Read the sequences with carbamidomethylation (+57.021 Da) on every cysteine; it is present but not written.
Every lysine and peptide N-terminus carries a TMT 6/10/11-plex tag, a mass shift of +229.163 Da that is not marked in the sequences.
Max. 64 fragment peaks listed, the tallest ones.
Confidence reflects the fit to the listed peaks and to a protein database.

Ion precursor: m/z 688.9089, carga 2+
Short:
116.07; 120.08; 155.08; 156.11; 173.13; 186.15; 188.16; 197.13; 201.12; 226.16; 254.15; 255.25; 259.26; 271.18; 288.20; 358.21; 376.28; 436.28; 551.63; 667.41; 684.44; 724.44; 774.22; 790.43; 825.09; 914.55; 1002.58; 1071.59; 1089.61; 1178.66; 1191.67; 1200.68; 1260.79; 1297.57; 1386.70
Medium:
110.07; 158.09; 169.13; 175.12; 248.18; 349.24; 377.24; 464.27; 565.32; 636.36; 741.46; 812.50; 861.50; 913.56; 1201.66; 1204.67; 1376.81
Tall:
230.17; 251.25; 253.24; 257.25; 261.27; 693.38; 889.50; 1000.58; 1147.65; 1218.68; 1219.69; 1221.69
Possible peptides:
#1 FSATGPVLSIR: 0.70
#2 FSTAGPVLSIR: 0.25
These differ by one swap of neighbours.
Observed mass: 1375.803 Da
Annotated peaks, taking the likeliest candidate: 120.08 [immonium F] | 158.09 [y1-NH3] | 175.12 [y1] | 230.17 [whole tag] | 254.15 [internal-GPV] | 271.18 [y2-NH3] | 288.20 [y2] | 349.24 [a1] | 358.21 [y3-NH3] | 377.24 [b1] | 436.28 [a2] | 464.27 [b2] | 636.36 [b4] | 667.41 [y6-NH3] | 684.44 [y6] | 693.38 [b5] | 724.44 [y7-NH3] | 741.46 [y7] | 790.43 [b6] | 861.50 [a7] | 889.50 [b7] | 913.56 [y9] | 1000.58 [y10] | 1002.58 [b8] | 1071.59 [b9-H2O] | 1089.61 [b9] | 1376.81 [parent]

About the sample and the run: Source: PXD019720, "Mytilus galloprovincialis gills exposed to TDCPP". The sample is from Mytilus galloprovincialis. Conditions of this sample: run type: fraction series; material: gills; mixed conditions: control, solvent control (acetone) and TDCPP 10 µg/L at 7 and 28 days; extract: high pH reversed-phase peptide fraction; fraction: fraction 8. The digesting enzyme was trypsin. The measurements were made on LTQ Orbitrap Elite.